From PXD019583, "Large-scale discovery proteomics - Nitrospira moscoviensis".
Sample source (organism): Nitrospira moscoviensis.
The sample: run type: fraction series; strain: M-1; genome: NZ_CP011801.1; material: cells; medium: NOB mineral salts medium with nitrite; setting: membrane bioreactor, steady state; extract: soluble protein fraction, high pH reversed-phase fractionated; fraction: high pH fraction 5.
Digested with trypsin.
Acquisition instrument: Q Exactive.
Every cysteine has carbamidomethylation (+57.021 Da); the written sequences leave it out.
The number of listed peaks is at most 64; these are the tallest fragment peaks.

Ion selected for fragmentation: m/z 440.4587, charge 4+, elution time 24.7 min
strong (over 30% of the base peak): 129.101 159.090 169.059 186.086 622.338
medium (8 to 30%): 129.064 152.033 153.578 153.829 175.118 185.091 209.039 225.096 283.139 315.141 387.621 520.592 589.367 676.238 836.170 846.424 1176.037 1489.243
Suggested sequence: GQPGQAGWMSHPAAHAR (confidence 90%)
Modifications: none | Matched intensity: 55% | Protein's organism: Nitrospira moscoviensis | Precursor neutral mass: 1757.806 Da | Stretches of unproven order: G1-Q2, G4-M9, S10-H11, P12-A16
Fragment annotation: 129.064 = int. AG | 159.090 = Imm-W | 169.059 = b2-NH3 | 175.118 = y1 | 186.086 = b2 | 225.096 = int. SH | 283.139 = b3 | 315.141 = int. AGW | 622.338 = y6 | 846.424 = y8